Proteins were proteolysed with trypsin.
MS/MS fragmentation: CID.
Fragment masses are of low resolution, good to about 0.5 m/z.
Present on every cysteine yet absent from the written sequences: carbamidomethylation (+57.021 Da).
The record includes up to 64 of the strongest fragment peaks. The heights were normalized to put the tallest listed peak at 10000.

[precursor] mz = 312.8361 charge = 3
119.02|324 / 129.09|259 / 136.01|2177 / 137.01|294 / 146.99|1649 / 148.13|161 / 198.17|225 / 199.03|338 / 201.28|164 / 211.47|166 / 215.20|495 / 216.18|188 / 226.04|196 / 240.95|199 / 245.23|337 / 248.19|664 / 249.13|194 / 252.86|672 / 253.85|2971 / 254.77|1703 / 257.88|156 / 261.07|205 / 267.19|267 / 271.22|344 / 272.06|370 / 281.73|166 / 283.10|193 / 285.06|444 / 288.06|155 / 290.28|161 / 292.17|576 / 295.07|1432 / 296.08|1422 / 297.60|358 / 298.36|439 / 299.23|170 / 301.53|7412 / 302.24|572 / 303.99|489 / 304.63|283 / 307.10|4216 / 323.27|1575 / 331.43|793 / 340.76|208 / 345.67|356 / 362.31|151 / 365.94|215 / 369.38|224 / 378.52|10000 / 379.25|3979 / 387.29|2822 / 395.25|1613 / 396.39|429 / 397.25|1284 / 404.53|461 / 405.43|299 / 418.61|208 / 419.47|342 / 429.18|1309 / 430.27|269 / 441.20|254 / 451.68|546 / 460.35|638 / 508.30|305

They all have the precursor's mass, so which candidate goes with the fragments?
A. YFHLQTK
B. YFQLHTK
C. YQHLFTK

C - YQHLFTK. Matches (b and y ions) = 5 for A, 4 for B and 12 for C.

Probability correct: 0.99
Peak identities: imm. Y at 136.01, y1+ at 146.99, y2+ at 248.19, b2+ at 292.17, prec-H2O+++ at 307.10, y5++ at 323.27, y3+ at 395.25, y3+ M+1 at 396.39, b3+ at 429.18, b3+ M+1 at 430.27, y4+ at 508.30